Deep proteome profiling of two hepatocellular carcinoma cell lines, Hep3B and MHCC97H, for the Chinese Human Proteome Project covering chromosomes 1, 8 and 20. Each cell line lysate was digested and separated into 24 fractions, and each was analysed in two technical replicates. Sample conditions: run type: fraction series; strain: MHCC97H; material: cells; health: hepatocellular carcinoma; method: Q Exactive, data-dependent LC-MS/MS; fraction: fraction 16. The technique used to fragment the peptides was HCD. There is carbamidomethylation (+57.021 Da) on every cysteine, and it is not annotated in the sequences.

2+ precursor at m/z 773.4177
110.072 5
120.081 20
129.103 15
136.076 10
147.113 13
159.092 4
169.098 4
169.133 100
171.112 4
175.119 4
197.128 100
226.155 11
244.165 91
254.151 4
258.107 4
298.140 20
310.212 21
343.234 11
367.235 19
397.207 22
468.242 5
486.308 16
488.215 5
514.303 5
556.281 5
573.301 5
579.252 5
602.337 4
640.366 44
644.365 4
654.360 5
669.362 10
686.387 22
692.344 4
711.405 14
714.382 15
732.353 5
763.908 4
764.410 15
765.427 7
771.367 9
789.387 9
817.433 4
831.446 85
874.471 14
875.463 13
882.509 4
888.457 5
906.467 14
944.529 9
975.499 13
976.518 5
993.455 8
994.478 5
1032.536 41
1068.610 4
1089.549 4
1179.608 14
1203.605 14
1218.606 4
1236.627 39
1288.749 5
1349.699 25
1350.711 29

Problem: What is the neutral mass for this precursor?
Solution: The m/z less the proton mass (1.00728), all multiplied by 2, is 1544.821 Da.

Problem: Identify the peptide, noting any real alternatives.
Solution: PVLGFGTYAPAEVPK, probability 99%

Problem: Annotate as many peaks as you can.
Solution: 120.081 is F immonium, 129.103 is y1-H2O, 136.076 is Y immonium, 147.113 is y1, 169.098 is internal AP, 169.133 is a2, 171.112 is internal LG, 197.128 is b2, 226.155 is y2-H2O, 244.165 is y2, 298.140 is internal PAE, 310.212 is b3, 343.234 is y3, 367.235 is b4, 397.207 is internal PAEV, 486.308 is a5, 514.303 is b5, 640.366 is y6, 654.360 is b7-H2O, 711.405 is y7, 764.410 is precursor-H2O++, 817.433 is b8-H2O, 874.471 is y8, 888.457 is b9-H2O, 906.467 is b9, 1032.536 is y10, 1179.608 is y11, 1203.605 is b12, 1218.606 is y12-H2O, 1236.627 is y12, 1349.699 is y13, 1350.711 is y13 13C

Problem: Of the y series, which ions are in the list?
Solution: y1, y2, y3, y6, y7, y8, y10, y11, y12 and y13.

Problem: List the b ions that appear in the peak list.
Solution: b2, b3, b4, b5, b9 and b12.